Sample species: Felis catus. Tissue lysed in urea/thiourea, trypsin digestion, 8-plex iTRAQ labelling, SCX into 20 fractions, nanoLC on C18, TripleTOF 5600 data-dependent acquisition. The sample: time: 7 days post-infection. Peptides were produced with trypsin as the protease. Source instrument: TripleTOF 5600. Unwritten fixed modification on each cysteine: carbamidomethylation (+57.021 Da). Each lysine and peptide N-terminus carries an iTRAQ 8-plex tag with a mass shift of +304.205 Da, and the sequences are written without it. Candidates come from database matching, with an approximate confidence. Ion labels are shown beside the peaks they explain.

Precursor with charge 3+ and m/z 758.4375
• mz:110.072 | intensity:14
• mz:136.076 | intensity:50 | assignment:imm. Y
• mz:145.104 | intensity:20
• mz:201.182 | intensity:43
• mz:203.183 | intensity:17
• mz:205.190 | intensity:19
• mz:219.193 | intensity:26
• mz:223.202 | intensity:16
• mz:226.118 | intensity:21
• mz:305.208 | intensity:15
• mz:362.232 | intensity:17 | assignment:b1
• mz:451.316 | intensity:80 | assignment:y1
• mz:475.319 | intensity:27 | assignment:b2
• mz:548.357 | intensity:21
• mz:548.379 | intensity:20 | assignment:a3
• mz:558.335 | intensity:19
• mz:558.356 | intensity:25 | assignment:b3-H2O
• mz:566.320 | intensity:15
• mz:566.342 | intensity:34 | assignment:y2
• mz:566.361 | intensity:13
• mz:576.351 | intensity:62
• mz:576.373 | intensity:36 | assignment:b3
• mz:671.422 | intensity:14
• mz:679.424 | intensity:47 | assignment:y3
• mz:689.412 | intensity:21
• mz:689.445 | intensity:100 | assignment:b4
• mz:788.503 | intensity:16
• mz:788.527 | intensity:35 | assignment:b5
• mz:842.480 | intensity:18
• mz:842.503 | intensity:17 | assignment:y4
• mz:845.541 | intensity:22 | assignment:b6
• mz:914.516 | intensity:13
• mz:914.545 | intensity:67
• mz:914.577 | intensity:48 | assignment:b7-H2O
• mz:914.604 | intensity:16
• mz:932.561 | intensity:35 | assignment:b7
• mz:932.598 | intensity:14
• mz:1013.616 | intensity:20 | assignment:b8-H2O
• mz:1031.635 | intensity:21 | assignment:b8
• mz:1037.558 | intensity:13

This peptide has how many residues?
16 residues.

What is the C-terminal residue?
K (lysine).

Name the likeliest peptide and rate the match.
GLTIVGSVLEGTYLDK 99%

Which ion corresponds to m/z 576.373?
Ion b3 is the peak at m/z 576.373: the first 3 residues (GLT), charge 1+.

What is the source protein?
Solute carrier family 12 member 7 (SLC12A7, A0ABI7VQ49), residues 745 to 760.